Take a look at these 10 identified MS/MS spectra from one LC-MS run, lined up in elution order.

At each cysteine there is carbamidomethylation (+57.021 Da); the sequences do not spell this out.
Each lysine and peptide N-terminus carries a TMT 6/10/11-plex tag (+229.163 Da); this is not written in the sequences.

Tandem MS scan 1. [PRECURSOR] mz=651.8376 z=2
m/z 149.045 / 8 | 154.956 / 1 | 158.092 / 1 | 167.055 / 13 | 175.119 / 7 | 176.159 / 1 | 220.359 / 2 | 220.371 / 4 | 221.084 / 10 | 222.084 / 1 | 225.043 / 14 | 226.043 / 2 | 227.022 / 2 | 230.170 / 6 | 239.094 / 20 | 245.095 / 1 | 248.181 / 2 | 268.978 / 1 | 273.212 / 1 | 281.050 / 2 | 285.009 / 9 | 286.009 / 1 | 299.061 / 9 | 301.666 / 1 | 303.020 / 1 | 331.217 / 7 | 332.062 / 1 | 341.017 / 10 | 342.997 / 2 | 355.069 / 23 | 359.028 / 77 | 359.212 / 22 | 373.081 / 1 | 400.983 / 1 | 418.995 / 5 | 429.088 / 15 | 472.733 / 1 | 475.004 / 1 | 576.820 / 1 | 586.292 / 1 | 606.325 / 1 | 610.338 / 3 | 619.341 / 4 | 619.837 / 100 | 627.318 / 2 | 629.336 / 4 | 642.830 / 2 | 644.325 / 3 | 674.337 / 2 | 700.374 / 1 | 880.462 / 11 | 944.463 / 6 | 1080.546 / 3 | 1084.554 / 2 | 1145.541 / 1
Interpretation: EPM[+15.9949]APGSNVR
Reliability: 90%
Matched intensity: 40%; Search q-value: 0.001; Measured neutral mass: 1301.661 Da; Order not shown by the fragments: P2-M3, P5-V9
Fragment annotation:
y1 175.119
y6 629.336
y7 700.374
y9 944.463
y9 2+ 472.733
b1 359.212
b4 674.337
y1-NH3 158.092
y9-CH4SO 880.462
b4-CH4SO 610.338
a1 331.217
precursor-CH4SO 2+ 619.837
precursor-H2O 2+ 642.830
cleaved tag 230.170

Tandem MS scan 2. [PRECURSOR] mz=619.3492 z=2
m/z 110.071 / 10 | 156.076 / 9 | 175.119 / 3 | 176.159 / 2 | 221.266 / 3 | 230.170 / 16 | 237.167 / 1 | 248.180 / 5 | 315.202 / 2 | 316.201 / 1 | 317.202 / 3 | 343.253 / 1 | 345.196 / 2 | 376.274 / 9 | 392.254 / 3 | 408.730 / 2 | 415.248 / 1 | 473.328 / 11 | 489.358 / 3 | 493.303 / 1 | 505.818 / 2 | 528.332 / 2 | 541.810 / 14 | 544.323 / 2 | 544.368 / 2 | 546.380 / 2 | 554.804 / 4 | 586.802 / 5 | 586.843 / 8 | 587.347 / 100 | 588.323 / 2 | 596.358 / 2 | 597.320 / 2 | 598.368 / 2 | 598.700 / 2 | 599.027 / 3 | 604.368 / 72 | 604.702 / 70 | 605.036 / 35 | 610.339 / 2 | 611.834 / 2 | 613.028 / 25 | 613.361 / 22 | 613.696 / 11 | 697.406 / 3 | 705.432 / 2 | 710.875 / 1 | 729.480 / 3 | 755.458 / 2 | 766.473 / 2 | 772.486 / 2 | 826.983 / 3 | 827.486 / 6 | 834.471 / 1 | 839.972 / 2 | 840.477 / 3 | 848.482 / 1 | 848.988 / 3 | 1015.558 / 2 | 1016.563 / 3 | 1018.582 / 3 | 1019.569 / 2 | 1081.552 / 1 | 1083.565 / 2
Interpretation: DM[+15.9949]AEGLK
Reliability: 90%
Matched intensity: 26%; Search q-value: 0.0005; Measured neutral mass: 1236.684 Da; Order not shown by the fragments: M2-E4
Fragment annotation:
y1 376.274
y2 489.358
y3 546.380
b1 345.196
a1 317.202
precursor-CH4SO 2+ 587.347
precursor-H2O 2+ 610.339
cleaved tag 230.170

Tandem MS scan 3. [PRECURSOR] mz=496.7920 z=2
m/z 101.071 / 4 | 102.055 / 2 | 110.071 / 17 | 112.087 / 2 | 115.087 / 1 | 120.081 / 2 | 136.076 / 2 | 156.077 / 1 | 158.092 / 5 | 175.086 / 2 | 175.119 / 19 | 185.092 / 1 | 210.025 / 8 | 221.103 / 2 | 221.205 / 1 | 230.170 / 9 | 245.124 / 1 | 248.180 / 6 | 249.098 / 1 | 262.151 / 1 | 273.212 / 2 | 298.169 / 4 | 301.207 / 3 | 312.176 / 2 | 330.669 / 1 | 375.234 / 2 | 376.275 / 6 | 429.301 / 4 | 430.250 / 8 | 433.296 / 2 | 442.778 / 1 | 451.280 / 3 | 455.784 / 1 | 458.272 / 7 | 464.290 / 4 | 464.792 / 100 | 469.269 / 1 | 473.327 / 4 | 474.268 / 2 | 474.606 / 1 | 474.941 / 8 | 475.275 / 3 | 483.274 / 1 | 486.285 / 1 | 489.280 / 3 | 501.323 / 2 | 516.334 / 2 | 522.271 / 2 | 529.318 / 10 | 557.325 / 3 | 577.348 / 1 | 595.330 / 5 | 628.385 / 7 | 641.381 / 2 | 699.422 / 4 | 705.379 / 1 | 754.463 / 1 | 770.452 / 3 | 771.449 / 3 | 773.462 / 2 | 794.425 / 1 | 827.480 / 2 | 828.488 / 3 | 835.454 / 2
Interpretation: AM[+15.9949]VTGLR
Reliability: 90%
Matched intensity: 45%; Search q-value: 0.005; Measured neutral mass: 991.569 Da; Order not shown by the fragments: M2-G5
Fragment annotation:
y1 175.119
b1 301.207
b5 705.379
y1-NH3 158.092
b5-CH4SO 641.381
b6-CH4SO 754.463
a1 273.212
precursor-CH4SO 2+ 464.792
imm(R-NH3) 112.087
cleaved tag 230.170
Further peaks fit a co-eluting peptide: AEVVAQHM[+15.9949]ISR [z=3] - y2 262.151, y3 375.234, b2 430.250, y4 522.271, b3 529.318, b4 628.385, b5 699.422, b6 827.480

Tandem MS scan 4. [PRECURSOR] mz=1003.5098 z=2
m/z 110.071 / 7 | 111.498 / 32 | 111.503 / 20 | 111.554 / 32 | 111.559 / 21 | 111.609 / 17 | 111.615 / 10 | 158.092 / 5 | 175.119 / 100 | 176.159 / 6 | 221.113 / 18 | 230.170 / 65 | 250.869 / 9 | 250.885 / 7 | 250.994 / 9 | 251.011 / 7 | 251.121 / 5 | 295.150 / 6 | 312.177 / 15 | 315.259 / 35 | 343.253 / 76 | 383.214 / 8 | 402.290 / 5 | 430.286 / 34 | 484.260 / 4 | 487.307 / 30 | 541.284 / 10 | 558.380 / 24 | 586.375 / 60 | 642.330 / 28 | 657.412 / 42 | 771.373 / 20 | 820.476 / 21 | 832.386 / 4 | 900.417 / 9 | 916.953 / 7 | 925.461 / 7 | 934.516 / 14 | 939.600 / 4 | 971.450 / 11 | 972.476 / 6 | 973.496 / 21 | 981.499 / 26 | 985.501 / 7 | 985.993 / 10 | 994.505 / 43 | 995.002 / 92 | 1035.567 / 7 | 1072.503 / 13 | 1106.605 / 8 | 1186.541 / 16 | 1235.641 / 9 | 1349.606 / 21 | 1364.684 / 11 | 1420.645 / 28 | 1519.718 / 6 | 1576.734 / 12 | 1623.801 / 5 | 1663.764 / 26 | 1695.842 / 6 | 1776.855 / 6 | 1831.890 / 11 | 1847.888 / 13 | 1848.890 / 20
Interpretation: LSGVAYNTAEETGTAHR
Reliability: 99%
Matched intensity: 74%; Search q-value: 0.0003; Measured neutral mass: 2005.005 Da; Order not shown by the fragments: none
Fragment annotation:
y1 175.119
y2 312.177
y3 383.214
y4 484.260
y5 541.284
y6 642.330
y7 771.373
y8 900.417
y9 971.450
y10 1072.503
y11 1186.541
y12 1349.606
y13 1420.645
y14 1519.718
y15 1576.734
y16 1663.764
y16 2+ 832.386
b1 343.253
b2 430.286
b3 487.307
b4 586.375
b5 657.412
b6 820.476
b7 934.516
b8 1035.567
b9 1106.605
b10 1235.641
b11 1364.684
b14 1623.801
b16 1831.890
y1-NH3 158.092
y2-NH3 295.150
a1 315.259
a2 402.290
a4 558.380
precursor-H2O 2+ 994.505
precursor-NH3 2+ 995.002
imm(H) 110.071
cleaved tag 230.170

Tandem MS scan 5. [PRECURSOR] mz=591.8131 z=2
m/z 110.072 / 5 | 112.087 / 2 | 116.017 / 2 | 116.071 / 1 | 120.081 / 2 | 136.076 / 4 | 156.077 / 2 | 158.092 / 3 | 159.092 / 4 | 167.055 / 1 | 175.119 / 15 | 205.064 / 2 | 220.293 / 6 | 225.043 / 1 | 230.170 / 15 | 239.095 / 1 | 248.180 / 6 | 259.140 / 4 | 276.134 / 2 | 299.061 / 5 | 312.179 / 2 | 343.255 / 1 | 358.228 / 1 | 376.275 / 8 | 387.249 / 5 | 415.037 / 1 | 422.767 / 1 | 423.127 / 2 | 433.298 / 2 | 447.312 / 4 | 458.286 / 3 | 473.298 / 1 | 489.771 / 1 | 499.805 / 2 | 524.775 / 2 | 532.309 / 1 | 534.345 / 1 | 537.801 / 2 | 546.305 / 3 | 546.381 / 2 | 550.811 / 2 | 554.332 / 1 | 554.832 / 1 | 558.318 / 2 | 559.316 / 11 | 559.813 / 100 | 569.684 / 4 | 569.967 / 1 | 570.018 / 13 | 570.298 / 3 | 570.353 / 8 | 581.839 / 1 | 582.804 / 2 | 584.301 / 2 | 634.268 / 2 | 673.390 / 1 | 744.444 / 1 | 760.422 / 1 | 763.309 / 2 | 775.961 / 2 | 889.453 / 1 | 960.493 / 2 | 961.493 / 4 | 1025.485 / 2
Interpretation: GAAMLSM[+15.9949]TR
Reliability: 90%
Matched intensity: 52%; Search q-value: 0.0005; Measured neutral mass: 1181.612 Da; Order not shown by the fragments: G1-A2, A3-L5, M7-T8
Fragment annotation:
y1 175.119
b2 358.228
b5 673.390
b6 760.422
y1-NH3 158.092
y2-NH3 259.140
y5-CH4SO 559.316
b7-H2O 889.453
precursor-CH4SO 2+ 559.813
precursor-H2O 2+ 582.804
imm(R-NH3) 112.087
cleaved tag 230.170

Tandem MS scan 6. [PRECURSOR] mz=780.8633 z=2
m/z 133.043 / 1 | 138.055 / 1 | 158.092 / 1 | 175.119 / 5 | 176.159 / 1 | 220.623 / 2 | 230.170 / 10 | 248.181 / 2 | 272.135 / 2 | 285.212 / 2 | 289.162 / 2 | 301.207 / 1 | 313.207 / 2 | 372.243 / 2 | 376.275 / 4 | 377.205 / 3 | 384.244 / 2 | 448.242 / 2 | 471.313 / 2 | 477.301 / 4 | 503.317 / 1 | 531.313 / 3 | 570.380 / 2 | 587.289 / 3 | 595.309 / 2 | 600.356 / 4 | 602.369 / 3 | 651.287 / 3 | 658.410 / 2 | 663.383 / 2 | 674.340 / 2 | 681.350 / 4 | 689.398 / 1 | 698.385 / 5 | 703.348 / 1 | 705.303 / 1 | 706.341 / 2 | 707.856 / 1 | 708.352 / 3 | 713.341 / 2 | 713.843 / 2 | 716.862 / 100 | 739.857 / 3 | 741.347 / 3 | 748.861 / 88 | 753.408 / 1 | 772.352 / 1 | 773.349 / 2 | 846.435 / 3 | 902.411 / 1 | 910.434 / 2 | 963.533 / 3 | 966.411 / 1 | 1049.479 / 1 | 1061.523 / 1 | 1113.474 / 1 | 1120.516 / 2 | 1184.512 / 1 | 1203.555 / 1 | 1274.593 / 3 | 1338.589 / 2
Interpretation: M[+15.9949]AFWESQM[+15.9949]NR
Reliability: 90%
Matched intensity: 44%; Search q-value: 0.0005; Measured neutral mass: 1559.712 Da; Order not shown by the fragments: W4-E5, S6-M8
Fragment annotation:
y1 175.119
y2 289.162
y5 651.287
y7 966.411
y8 1113.474
y9 1184.512
b1 377.205
b2 448.242
b3 595.309
b5 910.434
y1-NH3 158.092
y2-NH3 272.135
y5-CH4SO 587.289
y7-CH4SO 902.411
y8-CH4SO 1049.479
y9-CH4SO 1120.516
b2-CH4SO 384.244
b3-CH4SO 531.313
b5-CH4SO 846.435
b7-CH4SO 1061.523
precursor-CH4SO 2+ 748.861
precursor-NH3 2+ 772.352
cleaved tag 230.170

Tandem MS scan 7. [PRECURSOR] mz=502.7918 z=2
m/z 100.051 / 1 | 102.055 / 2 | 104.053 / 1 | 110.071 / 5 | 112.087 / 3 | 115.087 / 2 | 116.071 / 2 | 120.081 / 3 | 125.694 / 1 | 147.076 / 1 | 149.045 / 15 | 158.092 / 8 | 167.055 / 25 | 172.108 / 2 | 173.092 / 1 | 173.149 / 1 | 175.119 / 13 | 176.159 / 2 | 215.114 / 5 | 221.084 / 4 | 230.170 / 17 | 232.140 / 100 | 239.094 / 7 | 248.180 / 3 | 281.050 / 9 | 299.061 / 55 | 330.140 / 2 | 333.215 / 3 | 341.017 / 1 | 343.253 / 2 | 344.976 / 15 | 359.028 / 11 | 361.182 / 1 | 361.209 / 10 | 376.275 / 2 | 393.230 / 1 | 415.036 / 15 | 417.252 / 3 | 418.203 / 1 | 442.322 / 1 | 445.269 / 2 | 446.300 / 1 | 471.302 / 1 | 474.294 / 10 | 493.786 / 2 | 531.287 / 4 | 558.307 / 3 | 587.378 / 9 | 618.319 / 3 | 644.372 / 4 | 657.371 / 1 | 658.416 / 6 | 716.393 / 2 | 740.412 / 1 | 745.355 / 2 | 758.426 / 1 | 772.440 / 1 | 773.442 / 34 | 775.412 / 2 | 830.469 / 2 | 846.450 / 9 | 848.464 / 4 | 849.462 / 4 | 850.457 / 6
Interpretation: MLLADGR
Reliability: 99%
Matched intensity: 50%; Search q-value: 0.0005; Measured neutral mass: 1003.569 Da; Order not shown by the fragments: none
Fragment annotation:
y1 175.119
y2 232.140
y4 418.203
y5 531.287
y6 644.372
b1 361.209
b2 474.294
b3 587.378
b4 658.416
b5 773.442
b6 830.469
y1-NH3 158.092
y2-NH3 215.114
y3-NH3 330.140
a1 333.215
a2 446.300
precursor-H2O 2+ 493.786
imm(M) 104.053
imm(R-NH3) 112.087
cleaved tag 230.170

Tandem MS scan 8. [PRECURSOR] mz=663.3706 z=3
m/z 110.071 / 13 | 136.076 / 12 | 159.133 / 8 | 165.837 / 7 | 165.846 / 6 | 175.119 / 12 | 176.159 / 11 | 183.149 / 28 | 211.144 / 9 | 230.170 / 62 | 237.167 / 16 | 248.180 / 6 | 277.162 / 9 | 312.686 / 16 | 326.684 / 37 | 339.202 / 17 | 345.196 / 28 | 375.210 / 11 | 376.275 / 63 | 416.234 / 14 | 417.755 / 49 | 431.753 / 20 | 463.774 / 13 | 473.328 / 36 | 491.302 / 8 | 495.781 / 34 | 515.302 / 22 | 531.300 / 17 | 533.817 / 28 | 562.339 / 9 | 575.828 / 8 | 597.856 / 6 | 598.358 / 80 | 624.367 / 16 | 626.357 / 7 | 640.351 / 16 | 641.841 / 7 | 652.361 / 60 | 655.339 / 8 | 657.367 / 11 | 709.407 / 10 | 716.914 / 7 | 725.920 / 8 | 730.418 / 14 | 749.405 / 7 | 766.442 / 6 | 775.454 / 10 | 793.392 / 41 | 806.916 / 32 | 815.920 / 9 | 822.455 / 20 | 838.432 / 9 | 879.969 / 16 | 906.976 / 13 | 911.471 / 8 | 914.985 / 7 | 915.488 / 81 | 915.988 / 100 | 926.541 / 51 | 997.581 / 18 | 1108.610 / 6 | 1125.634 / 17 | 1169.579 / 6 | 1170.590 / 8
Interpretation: DGLYDKEFADK
Reliability: 99%
Matched intensity: 32%; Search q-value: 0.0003; Measured neutral mass: 1987.090 Da; Order not shown by the fragments: G2-L3, Y4-D5
Fragment annotation:
y1 376.275
y2 491.302
y3 562.339
y4 709.407
y6 2+ 598.358
y10 2+ 822.455
b1 345.196
b3 515.302
b5 793.392
b6 2+ 575.828
b7 2+ 640.351
b9 2+ 749.405
b10 2+ 806.916
precursor-H2O 3+ 657.367
imm(Y) 136.076
cleaved tag 230.170

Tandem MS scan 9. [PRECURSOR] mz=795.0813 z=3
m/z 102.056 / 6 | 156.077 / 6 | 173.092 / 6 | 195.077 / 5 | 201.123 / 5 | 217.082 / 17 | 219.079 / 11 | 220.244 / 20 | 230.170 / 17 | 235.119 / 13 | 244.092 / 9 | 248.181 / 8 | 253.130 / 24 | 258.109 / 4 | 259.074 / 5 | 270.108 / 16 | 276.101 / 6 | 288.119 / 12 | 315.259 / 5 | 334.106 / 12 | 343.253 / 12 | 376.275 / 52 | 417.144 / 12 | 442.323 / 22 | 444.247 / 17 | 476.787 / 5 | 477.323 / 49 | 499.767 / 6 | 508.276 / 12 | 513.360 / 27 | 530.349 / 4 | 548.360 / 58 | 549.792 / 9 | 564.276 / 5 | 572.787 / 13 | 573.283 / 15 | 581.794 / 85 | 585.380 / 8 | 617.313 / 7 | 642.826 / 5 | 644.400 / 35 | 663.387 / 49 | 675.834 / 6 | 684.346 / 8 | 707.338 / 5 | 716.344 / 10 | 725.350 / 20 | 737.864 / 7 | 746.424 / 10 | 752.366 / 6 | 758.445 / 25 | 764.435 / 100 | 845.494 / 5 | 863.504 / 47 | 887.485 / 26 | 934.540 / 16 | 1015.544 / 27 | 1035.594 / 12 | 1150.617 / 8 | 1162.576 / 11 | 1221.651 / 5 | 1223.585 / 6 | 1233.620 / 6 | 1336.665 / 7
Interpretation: IVAMNEQM[+15.9949]ADTAVTDATK
Reliability: 99%
Matched intensity: 67%; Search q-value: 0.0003; Measured neutral mass: 2382.222 Da; Order not shown by the fragments: none
Fragment annotation:
y1 376.275
y2 477.323
y3 548.360
y4 663.387
y5 764.435
y6 863.504
y7 934.540
y8 1035.594
y9 1150.617
y10 1221.651
b1 343.253
b2 442.323
b3 513.360
b4 644.400
b5 758.445
b6 887.485
b7 1015.544
b8 1162.576
b9 1233.620
y3-H2O 530.349
y5-H2O 746.424
y6-H2O 845.494
a1 315.259
internal-TA 173.092
internal-VT 201.123
internal-DT 217.082
internal-M[+15.9949]A 219.079
internal-NE 244.092
internal-EQ 258.109
internal-ADT-H2O 270.108
internal-QM[+15.9949] 276.101
internal-ADT 288.119
internal-M[+15.9949]AD 334.106
imm(E) 102.056
cleaved tag 230.170

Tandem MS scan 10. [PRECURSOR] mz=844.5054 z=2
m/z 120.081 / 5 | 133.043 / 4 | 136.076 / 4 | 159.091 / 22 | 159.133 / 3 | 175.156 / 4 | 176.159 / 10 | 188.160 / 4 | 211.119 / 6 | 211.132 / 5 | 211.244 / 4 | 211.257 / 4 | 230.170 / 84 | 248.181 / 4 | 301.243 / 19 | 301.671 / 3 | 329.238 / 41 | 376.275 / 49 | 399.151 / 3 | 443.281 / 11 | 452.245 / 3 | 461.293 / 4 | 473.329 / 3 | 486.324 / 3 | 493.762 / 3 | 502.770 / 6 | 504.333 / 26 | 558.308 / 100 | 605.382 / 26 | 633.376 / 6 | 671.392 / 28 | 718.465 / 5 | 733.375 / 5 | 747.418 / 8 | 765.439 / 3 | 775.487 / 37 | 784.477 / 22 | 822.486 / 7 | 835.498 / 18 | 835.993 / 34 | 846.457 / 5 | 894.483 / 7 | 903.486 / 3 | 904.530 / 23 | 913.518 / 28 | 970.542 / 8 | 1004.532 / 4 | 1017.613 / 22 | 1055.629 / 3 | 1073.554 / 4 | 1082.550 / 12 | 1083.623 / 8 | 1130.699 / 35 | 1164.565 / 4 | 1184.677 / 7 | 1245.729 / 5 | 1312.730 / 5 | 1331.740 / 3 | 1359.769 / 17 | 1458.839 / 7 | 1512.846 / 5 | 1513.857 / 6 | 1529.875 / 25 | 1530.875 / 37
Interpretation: VNDILEGLTQK
Reliability: 99%
Matched intensity: 72%; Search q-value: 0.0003; Measured neutral mass: 1686.996 Da; Order not shown by the fragments: none
Fragment annotation:
y1 376.275
y2 504.333
y3 605.382
y4 718.465
y5 775.487
y6 904.530
y7 1017.613
y8 1130.699
y9 1245.729
y10 1359.769
b1 329.238
b2 443.281
b3 558.308
b4 671.392
b5 784.477
b6 913.518
b7 970.542
b8 1083.623
b9 1184.677
b10 1312.730
y2-H2O 486.324
a1 301.243
a8 1055.629
precursor-H2O 2+ 835.498
precursor-NH3 2+ 835.993
cleaved tag 230.170
Further peaks fit a co-eluting peptide: AVEM[+15.9949]GLGTCWVGMFNEQK [z=3] - y3 633.376, b5 733.375, y4 747.418, b6 846.457, y5 894.483, b7 903.486, b8 1004.532, y7 1082.550, b9 1164.565

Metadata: Material from Oceanidesulfovibrio marinus was analysed. Experimental condition: run type: fraction series; strain: CS1; material: cells. For digestion, trypsin was used. Measured on Q Exactive Plus (HCD).